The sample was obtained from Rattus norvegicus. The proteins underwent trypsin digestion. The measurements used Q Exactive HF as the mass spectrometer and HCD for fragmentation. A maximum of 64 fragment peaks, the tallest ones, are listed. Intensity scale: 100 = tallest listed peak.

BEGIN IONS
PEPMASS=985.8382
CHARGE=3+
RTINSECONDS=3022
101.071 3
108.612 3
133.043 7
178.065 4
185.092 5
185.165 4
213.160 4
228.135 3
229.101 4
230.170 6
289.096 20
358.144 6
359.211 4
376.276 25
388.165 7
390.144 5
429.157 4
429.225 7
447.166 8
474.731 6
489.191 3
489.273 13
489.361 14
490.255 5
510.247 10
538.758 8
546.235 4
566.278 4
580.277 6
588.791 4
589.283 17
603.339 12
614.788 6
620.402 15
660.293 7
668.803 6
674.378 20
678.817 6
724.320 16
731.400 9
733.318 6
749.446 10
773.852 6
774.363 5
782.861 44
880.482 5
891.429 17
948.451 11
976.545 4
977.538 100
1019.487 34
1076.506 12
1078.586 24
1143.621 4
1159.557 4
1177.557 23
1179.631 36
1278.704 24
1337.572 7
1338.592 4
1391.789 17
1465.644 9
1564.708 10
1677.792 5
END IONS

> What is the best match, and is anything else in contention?
[TMT6plex]-EMLAGC[Carbamidomethyl]GAGTC[Carbamidomethyl]QVIVTTPMEMLK[TMT6plex] [very strong]

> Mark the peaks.
101.071 (imm. Q) | 133.043 (imm. C(cam)) | 185.165 (internal VI-CO) | 213.160 (internal VI) | 228.135 (internal QV) | 229.101 (internal PM) | 230.170 (tag ion) | 289.096 (internal C[Carbamidomethyl]Q) | 358.144 (internal PME) | 359.211 (b1+) | 376.276 (y1+) | 388.165 (internal C[Carbamidomethyl]QV) | 390.144 (internal TC[Carbamidomethyl]Q) | 447.166 (internal GTC[Carbamidomethyl]Q) | 489.273 (y6++) | 489.361 (y2+) | 490.255 (b2+) | 603.339 (b3+) | 620.402 (y3+) | 674.378 (b4+) | 731.400 (b5+) | 749.446 (y4+) | 880.482 (y5+) | 891.429 (b6+) | 948.451 (b7+) | 977.538 (y6+) | 1019.487 (b8+) | 1076.506 (b9+) | 1078.586 (y7+) | 1159.557 (b10-H2O+) | 1177.557 (b10+) | 1179.631 (y8+) | 1278.704 (y9+) | 1391.789 (y10+) | 1465.644 (b12+) | 1564.708 (b13+) | 1677.792 (b14+)

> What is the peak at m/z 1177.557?
m/z 1177.557 is due to b10+, that is, the first 10 residues (EMLAGCGAGT), charge 1+.

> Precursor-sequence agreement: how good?
Expected m/z 985.8344; deviation +3.9 ppm.

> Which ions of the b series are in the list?
b1, b2, b3, b4, b5, b6, b7, b8, b9, b10, b12, b13 and b14.

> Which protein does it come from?
Mitochondrial glutamate carrier 1 (Slc25a22, A0A0G2K5L2), residues 106 to 128.